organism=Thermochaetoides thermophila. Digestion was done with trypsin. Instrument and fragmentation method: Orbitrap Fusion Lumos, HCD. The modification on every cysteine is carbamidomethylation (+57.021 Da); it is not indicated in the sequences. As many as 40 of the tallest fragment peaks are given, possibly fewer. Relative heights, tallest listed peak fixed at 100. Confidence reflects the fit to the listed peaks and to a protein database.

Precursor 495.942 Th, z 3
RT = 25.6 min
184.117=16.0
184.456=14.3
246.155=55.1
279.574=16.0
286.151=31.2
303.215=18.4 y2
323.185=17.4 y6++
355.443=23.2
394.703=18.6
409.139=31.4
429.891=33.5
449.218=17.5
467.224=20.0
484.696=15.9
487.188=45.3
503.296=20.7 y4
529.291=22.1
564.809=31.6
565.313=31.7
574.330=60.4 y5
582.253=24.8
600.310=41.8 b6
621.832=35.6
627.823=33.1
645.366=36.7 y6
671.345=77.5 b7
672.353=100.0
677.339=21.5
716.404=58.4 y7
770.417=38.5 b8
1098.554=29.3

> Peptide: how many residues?
It has 15 residues.

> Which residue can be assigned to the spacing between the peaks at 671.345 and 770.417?
Observed difference: 99.072. Matching residue: valine (V). Residue mass: 99.068.

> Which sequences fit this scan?
RLDGSAAVAAAAEKR 0.99

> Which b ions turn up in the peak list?
b6, b7 and b8.

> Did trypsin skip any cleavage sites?
The count is 2, after R1 and K14.